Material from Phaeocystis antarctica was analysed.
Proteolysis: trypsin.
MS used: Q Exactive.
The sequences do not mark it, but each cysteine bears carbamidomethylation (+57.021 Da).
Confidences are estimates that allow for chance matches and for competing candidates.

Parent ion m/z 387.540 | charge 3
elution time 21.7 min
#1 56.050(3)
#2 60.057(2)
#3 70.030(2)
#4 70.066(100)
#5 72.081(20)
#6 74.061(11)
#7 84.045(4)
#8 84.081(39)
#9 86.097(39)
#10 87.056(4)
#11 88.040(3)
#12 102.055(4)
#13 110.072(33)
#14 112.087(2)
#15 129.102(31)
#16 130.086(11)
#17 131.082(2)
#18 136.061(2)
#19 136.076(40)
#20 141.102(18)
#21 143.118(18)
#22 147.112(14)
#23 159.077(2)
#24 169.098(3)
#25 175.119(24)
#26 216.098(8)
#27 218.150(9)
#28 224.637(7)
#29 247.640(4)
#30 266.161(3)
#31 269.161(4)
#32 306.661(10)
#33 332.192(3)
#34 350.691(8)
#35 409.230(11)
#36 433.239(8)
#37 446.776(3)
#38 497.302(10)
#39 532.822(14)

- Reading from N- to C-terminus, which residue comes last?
  Lysine, K.

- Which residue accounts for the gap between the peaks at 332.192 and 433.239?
  Gap: 101.047 | Match: threonine (T) | Residue mass: 101.048

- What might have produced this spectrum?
  HKIDAYTNAK
Estimated confidence: high, 99%

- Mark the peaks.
    136.076 Y immonium
  86.097 L/I immonium
  84.081 K-17 immonium
  110.072 H immonium
  129.102 y1-18
  147.112 y1
  74.061 y1(2+)
  130.086 y1-17
  218.150 y2
  433.239 y4
  247.640 b4(2+)
  87.056 N immonium
  332.192 y3
  88.040 D immonium
  266.161 b2

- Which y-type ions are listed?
  y1, y2, y3 and y4.